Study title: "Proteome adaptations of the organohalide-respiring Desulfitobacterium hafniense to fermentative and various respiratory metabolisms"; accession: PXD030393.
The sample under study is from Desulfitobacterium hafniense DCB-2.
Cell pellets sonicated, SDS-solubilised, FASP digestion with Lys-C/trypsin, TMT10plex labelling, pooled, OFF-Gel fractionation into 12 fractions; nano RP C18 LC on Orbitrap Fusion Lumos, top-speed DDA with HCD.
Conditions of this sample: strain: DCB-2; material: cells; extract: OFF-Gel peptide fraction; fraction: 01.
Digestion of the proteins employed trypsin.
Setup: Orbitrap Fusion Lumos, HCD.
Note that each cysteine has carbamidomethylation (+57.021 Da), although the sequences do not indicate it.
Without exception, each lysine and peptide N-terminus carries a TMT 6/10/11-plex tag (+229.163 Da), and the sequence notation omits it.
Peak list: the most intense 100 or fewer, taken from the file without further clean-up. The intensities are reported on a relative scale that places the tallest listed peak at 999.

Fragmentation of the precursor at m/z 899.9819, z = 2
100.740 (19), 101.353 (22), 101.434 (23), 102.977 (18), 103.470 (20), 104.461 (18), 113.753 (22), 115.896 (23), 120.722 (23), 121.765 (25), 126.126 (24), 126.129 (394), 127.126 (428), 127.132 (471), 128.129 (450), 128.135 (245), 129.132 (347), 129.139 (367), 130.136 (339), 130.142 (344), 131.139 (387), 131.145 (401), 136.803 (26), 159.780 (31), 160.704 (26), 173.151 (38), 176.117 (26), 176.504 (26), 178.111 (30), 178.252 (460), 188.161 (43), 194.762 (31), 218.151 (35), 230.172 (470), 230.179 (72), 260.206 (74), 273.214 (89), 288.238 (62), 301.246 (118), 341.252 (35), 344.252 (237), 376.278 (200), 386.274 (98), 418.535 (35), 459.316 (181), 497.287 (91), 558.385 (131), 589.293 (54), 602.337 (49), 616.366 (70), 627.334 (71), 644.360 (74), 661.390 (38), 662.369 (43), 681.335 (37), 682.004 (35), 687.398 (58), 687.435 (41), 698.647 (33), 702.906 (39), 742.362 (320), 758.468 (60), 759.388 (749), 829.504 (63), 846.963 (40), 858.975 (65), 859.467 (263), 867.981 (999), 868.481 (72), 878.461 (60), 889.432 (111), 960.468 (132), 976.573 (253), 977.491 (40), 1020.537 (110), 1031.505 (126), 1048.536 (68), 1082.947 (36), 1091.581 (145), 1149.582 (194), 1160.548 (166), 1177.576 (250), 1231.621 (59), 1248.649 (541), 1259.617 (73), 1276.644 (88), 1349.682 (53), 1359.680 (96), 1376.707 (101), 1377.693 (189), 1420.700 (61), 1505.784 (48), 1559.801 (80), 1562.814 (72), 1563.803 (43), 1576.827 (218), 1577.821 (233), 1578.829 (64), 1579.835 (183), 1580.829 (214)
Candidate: REEDFAAEVM(+15.99)K
Chance of being right: 0.99
Mods: oxidation on M10 | Calculated monoisotopic mass: 1797.9337 Da | Mass error: +8.6 ppm | Share of listed intensity explained: 70% | Backbone bonds with an ion: 8 of 10 | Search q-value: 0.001 | Source protein: Elongation factor Ts (tsf, B8FRG4) | Organism: Desulfitobacterium hafniense | Precursor neutral mass: 1797.949 Da
Peak assignments:
- 126.126: reporter
- 126.129: reporter
- 127.126: reporter
- 127.132: reporter
- 128.129: reporter
- 128.135: reporter
- 129.132: reporter
- 129.139: reporter
- 130.136: reporter
- 130.142: reporter
- 131.139: reporter
- 131.145: reporter
- 230.172: tag ion
- 376.278: y1
- 386.274: b1
- 459.316: y2-CH4SO
- 558.385: y3-CH4SO
- 589.293: b8++
- 616.366: a3
- 627.334: b3-NH3
- 644.360: b3
- 742.362: b4-NH3
- 758.468: y5-CH4SO
- 759.388: b4
- 829.504: y6-CH4SO
- 867.981: precursor-CH4SO++
- 868.481: precursor-CH4SO++ iso1
- 889.432: b5-NH3
- 960.468: b6-NH3
- 976.573: y7-CH4SO
- 977.491: b6
- 1020.537: a7
- 1031.505: b7-NH3
- 1048.536: b7
- 1149.582: a8
- 1160.548: b8-NH3
- 1177.576: b8
- 1248.649: a9
- 1259.617: b9-NH3
- 1276.644: b9
- 1349.682: y10-CH4SO
- 1359.680: b10-CH4SO